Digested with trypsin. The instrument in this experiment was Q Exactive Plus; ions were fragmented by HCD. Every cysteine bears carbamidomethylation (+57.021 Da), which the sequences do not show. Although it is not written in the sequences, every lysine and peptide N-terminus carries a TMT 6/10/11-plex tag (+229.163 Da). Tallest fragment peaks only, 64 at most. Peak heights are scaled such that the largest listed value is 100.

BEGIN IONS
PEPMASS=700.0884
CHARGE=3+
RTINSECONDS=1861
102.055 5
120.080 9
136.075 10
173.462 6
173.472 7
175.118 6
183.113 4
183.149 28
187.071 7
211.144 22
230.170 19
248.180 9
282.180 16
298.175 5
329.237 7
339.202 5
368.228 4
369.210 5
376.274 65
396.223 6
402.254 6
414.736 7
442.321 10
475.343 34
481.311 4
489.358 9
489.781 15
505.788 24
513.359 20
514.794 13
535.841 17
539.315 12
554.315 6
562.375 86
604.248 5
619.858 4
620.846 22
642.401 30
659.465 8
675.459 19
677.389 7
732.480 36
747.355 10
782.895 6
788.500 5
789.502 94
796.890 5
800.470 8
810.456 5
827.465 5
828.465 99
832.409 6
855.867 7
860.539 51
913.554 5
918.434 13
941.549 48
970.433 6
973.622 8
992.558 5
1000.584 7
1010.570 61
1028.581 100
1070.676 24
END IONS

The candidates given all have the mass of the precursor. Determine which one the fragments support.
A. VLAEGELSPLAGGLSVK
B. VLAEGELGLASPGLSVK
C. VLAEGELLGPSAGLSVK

Option A. Matching the b and y ions to the spectrum gives 17 for A, 11 for B and 11 for C.

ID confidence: high
Fragment ions:
102.055  imm(E)
183.149  internal PL-CO
187.071  internal EG
211.144  internal PL
230.170  tag ion
282.180  internal PLA
298.175  internal LSP
329.237  b1
339.202  internal PLAG
369.210  internal SPLA
376.274  y1
396.223  internal PLAGG
442.321  b2
475.343  y2
513.359  b3
535.841  y9²⁺
562.375  y3
642.401  b4
675.459  y4
732.480  y5
789.502  y6
800.470  a6
810.456  b6-H2O
828.465  b6
860.539  y7
913.554  a7
941.549  b7
973.622  y8
1000.584  a8
1010.570  b8-H2O
1028.581  b8
1070.676  y9